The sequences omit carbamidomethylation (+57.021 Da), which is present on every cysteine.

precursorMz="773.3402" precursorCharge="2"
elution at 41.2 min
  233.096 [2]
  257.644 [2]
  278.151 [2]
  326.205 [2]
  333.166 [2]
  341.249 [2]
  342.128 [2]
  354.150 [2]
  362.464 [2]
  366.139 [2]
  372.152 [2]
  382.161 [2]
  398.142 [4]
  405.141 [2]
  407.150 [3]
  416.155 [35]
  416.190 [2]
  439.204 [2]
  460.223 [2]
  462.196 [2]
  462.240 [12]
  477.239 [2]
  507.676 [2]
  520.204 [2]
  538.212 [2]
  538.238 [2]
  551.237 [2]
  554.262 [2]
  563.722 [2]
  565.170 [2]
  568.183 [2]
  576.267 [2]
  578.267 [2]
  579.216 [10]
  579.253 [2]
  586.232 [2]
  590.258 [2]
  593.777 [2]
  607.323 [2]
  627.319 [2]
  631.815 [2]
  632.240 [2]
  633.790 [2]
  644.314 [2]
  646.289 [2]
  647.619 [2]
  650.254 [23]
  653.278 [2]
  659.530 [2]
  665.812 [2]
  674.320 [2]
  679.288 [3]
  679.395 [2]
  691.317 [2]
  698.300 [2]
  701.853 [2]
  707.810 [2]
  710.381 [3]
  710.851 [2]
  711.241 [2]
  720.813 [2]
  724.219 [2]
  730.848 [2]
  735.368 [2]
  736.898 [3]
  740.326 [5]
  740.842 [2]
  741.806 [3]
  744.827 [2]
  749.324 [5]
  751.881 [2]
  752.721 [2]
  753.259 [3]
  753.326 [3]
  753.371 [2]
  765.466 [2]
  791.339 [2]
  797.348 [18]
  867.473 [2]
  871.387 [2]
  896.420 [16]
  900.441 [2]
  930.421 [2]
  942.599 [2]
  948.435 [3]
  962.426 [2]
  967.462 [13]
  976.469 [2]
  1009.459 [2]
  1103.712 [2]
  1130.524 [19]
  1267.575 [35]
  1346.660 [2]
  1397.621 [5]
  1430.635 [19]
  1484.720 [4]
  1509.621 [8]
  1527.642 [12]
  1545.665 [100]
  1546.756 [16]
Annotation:
278.15	y2
462.24	y4
740.33	y6
797.35	y7
896.42	y8
967.46	y9
1130.52	y10
1267.58	y11
1430.64	y12
416.16	b3
579.22	b4
650.25	b5
749.32	b6
586.23	b10(2+)
398.14	b3-H2O
632.24	b5-H2O
1545.67	precursor
Likeliest peptide: DYHYAVGYDSPMK
Probability: 99%
Share of listed intensity explained: 62%
Observed mass: 1544.666 Da

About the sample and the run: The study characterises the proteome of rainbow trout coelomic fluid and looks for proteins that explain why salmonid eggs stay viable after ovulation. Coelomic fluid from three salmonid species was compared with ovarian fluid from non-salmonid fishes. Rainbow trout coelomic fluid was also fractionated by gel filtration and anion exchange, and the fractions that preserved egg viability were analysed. The proteins underwent trypsin digestion. Mass spectrometer used: timsTOF Pro.